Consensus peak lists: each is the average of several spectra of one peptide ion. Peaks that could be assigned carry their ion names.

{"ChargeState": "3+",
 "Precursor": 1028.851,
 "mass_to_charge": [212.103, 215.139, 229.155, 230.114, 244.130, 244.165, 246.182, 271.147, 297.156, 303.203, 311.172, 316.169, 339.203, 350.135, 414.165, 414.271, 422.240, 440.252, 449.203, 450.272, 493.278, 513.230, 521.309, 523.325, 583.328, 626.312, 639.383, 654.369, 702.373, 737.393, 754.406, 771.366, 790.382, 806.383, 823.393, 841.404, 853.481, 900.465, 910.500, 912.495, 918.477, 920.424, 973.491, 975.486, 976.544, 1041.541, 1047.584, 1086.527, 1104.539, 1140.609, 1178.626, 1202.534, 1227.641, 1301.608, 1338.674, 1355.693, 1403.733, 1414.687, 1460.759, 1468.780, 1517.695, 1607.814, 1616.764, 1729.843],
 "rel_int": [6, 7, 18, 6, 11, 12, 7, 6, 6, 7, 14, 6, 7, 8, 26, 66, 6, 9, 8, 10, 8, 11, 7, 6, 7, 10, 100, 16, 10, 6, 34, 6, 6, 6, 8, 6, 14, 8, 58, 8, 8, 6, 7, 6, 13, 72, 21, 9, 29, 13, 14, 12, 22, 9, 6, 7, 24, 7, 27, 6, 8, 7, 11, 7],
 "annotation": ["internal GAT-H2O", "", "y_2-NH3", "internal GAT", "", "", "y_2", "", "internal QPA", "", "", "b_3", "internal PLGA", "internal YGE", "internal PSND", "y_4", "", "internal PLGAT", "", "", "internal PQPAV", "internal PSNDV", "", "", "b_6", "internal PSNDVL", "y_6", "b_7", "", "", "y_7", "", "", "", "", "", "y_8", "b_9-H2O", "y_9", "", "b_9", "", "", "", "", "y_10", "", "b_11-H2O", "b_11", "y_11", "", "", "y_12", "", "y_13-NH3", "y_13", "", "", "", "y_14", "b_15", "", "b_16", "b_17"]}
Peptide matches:
1. ALMPLGATYGEPSNDVLQSVMGVDPQPAVK (near certain)
Mods: none | Chemical formula: C135H218N34O44S2 | Cleavages seen: 17 of 29 | Residues the ladder does not order: A1-M3, P4-G6, T8-Y9, G10-E11, P12-D15, P25-Q26, P27-A28, V29-K30

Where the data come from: The sample material stems from Escherichia coli. MS2 fragmentation method: HCD.